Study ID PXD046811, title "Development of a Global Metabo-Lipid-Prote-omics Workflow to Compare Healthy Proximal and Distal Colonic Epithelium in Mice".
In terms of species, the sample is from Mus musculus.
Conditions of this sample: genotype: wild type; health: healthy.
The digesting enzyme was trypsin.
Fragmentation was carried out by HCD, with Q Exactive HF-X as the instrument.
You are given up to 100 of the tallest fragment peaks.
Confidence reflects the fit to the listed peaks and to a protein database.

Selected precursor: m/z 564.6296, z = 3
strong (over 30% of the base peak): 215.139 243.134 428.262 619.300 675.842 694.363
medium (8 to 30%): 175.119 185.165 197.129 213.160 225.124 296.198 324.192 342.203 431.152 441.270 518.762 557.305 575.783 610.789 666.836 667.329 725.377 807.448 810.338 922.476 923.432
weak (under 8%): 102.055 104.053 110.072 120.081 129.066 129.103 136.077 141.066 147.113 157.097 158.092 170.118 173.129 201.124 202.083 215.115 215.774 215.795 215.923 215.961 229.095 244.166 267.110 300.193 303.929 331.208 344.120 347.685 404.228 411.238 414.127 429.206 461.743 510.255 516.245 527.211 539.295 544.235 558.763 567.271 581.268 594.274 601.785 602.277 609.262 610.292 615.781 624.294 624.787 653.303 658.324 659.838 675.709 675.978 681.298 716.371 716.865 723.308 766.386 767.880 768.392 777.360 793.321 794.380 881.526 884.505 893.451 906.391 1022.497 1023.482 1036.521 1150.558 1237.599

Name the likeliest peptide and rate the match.
ELVLSNNDLHEPGVR
Confidence: almost certain, 99%

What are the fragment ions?
102.055 a1 | 110.072 imm. H | 129.103 int. GV-CO | 157.097 int. GV | 158.092 y1-NH3 | 173.129 int. LS-CO | 175.119 y1 | 185.165 int. LV-CO | 201.124 int. LS | 202.083 int. SN | 213.160 int. LV | 215.139 a2 | 225.124 b2-H2O | 229.095 int. NN | 243.134 b2 | 267.110 int. HE | 300.193 int. VLS | 324.192 b3-H2O | 331.208 y3 | 342.203 b3 | 344.120 int. NND | 347.685 y6++ | 404.228 y7++ | 411.238 y4-NH3 | 428.262 y4 | 431.152 int. SNND | 461.743 y8++ | 518.762 y9++ | 539.295 y5-H2O | 557.305 y5 | 567.271 y10-NH3++ | 575.783 y10++ | 610.292 y11-H2O++ | 610.789 y11-NH3++ | 619.300 y11++ | 624.294 b11-NH3++ | 666.836 y12-H2O++ | 667.329 y12-NH3++ | 675.842 y12++ | 694.363 y6 | 716.371 y13-H2O++ | 716.865 y13-NH3++ | 725.377 y13++ | 807.448 y7 | 922.476 y8 | 1036.521 y9 | 1150.558 y10 | 1237.599 y11

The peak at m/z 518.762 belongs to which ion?
Peak m/z 518.762 -> y9++: the last 9 residues (NDLHEPGVR), charge 2+.

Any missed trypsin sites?
There are none.

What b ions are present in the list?
b2 and b3.